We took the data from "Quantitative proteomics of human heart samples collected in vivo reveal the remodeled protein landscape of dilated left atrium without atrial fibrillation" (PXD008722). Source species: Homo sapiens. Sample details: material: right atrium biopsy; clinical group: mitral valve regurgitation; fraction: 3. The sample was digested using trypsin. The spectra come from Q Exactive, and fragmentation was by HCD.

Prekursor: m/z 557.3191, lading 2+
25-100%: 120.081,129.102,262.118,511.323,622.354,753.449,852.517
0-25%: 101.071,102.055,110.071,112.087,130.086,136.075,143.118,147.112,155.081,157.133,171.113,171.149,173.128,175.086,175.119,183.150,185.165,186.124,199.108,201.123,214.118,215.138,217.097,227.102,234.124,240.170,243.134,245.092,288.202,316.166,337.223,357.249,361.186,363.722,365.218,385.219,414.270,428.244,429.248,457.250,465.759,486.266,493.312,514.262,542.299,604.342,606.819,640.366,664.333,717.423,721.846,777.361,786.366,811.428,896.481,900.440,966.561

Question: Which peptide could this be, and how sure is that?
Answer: {"FNVIQ(deam)PGPIK": "high"}

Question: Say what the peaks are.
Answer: 120.081 immonium F | 129.102 y1-H2O | 130.086 y1-NH3 | 147.112 y1 | 155.081 int. PG | 186.124 int. NV-CO | 199.108 int. Q(deam)P-CO | 214.118 int. NV | 215.138 int. IQ(deam)-CO | 227.102 int. Q(deam)P | 234.124 a2 | 243.134 int. IQ(deam) | 245.092 b2-NH3 | 262.118 b2 | 357.249 y3 | 361.186 b3 | 365.218 int. PGPI | 414.270 y4 | 511.323 y5 | 640.366 y6 | 753.449 y7 | 852.517 y8 | 966.561 y9